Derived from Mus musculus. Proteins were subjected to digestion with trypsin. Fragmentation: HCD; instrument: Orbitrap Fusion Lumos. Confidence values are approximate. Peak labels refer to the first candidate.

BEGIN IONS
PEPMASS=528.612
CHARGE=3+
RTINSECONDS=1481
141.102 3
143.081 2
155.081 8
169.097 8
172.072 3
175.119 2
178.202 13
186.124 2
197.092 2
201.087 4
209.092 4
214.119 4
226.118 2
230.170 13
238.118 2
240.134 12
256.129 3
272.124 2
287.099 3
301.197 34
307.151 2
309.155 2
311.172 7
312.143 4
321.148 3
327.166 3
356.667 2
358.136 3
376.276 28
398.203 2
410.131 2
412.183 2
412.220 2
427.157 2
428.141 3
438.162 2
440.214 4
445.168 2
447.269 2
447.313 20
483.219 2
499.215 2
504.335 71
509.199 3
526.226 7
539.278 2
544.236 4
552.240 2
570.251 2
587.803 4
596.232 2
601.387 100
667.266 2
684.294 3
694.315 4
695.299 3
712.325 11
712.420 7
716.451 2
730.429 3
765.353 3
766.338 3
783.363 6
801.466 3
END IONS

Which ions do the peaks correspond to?
376.276 → y1
447.313 → y2
504.335 → y3
601.387 → y4
301.197 → y4²⁺
730.429 → y5
801.466 → y6
214.119 → b2
544.236 → b6
712.325 → b8
783.363 → b9
712.420 → y5-H2O
197.092 → b2-NH3
526.226 → b6-H2O
694.315 → b8-H2O
695.299 → b8-NH3
765.353 → b9-H2O
766.338 → b9-NH3
186.124 → a2
141.102 → int. PA-CO
143.081 → int. AA
155.081 → int. PG
169.097 → int. PA
172.072 → int. NG
201.087 → int. AE
226.118 → int. PGA
238.118 → int. ASP-H2O
240.134 → int. PAA
256.129 → int. ASP
272.124 → int. AAE
287.099 → int. NGD
311.172 → int. PAAA
327.166 → int. ASPA
358.136 → int. NGDA
440.214 → int. PAAAE
230.170 → intact tag

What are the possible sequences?
- VNGDASPAAAEPGAK[+229.1629] (99%)

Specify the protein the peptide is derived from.
Myristoylated alanine-rich C-kinase substrate (Marcks, P26645), residues 41 to 55.

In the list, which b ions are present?
b2, b6, b8 and b9.

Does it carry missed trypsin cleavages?
Count: 0.

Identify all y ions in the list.
y1, y2, y3, y4, y5 and y6.